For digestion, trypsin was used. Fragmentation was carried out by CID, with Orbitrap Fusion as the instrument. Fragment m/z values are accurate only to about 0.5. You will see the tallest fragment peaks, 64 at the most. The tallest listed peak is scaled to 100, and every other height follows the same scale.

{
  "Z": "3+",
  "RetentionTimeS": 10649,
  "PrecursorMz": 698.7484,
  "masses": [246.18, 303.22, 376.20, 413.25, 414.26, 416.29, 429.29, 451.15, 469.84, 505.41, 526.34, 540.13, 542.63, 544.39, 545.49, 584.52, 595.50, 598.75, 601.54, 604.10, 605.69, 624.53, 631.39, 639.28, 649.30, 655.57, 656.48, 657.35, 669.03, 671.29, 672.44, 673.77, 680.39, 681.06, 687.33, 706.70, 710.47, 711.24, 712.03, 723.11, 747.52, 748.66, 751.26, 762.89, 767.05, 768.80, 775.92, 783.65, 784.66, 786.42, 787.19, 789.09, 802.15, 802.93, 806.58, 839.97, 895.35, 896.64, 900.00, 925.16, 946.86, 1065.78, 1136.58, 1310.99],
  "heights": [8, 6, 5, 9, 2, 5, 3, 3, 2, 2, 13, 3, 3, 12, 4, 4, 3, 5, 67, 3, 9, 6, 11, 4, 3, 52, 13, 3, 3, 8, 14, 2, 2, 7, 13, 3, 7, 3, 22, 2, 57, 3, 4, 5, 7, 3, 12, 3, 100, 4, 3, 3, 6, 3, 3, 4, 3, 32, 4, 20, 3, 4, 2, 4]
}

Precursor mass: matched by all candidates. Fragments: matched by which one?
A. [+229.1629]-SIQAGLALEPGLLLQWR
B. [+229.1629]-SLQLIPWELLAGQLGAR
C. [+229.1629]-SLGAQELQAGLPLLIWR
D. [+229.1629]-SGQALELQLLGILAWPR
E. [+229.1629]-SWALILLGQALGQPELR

B, i.e. [+229.1629]-SLQLIPWELLAGQLGAR. Ion types: b and y; matched: 2 for A, 12 for B, 1 for C, 1 for D and 1 for E.

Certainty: very high, 99%
Annotated peaks:
784.66	b(5)
601.54	y(6)
747.52	b(11)++
655.57	b(9)++
896.64	b(14)++
712.03	b(10)++
925.16	b(15)++
672.44	y(7)
526.34	y(5)-H2O
775.92	b(12)++
544.39	y(5)
246.18	y(2)
767.05	b(12)-H2O++
303.22	y(3)
416.29	y(4)
545.49	y(5) isotope